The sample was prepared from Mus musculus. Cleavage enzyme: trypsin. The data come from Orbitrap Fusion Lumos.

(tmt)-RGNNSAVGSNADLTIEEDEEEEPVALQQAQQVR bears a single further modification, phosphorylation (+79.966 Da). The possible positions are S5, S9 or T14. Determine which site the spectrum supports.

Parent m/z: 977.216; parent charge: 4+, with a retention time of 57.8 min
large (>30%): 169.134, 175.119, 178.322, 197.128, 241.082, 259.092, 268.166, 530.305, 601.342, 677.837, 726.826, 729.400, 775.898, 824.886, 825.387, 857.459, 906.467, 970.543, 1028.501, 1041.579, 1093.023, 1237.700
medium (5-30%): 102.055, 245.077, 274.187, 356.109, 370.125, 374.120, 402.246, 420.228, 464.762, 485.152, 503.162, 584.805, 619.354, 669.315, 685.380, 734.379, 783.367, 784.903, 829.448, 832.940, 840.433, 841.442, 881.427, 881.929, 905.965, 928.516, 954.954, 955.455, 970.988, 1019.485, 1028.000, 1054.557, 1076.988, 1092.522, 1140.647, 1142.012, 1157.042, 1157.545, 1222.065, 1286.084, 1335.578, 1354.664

What is seen for b7 2+ at 464.762, b6 at 829.448 and b7 at 928.516 fits S9 and does not fit S5. S9 fits b11 2+ at 669.315, b12 2+ at 726.826 and b13 2+ at 783.367; the alternative, T14, fails to. S9 carries the modification: (tmt)-RGNNSAVGS(ph)NADLTIEEDEEEEPVALQQAQQVR.

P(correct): 99%
Fragment ions: 102.055 is imm. E, 169.134 is internal PV-CO, 175.119 is y1, 197.128 is internal PV, 241.082 is internal EE-H2O, 245.077 is internal ED, 259.092 is internal EE, 268.166 is internal PVA, 274.187 is y2, 356.109 is internal EED-H2O, 374.120 is internal EED, 402.246 is y3, 464.762 is b7 2+, 503.162 is internal EEDE, 530.305 is y4, 584.805 is b10-H3PO4 2+, 601.342 is y5, 619.354 is y11 2+, 669.315 is b11 2+, 677.837 is b12-H3PO4 2+, 726.826 is b12 2+, 729.400 is y6, 734.379 is b13-H3PO4 2+, 783.367 is b13 2+, 784.903 is b14-H3PO4 2+, 824.886 is b14-H2O 2+, 825.387 is b14-H2O 2+ M+1, 829.448 is b6, 840.433 is y7-NH3, 841.442 is b15-H3PO4 2+, 857.459 is y7, 881.427 is b15-H2O 2+, 881.929 is b15-H2O 2+ M+1, 905.965 is b16-H3PO4 2+, 906.467 is b16-H3PO4 2+ M+1, 928.516 is b7, 954.954 is b16 2+, 955.455 is b16 2+ M+1, 970.543 is y8, 1019.485 is b17 2+, 1028.000 is b18-H3PO4 2+, 1028.501 is b18-H3PO4 2+ M+1, 1041.579 is y9, 1054.557 is b9-H3PO4, 1076.988 is b18 2+, 1092.522 is b19-H3PO4 2+, 1093.023 is b19-H3PO4 2+ M+1, 1140.647 is y10, 1157.042 is b20-H3PO4 2+, 1157.545 is b20-H3PO4 2+ M+1, 1237.700 is y11, 1286.084 is b22-H3PO4 2+, 1354.664 is b12-H3PO4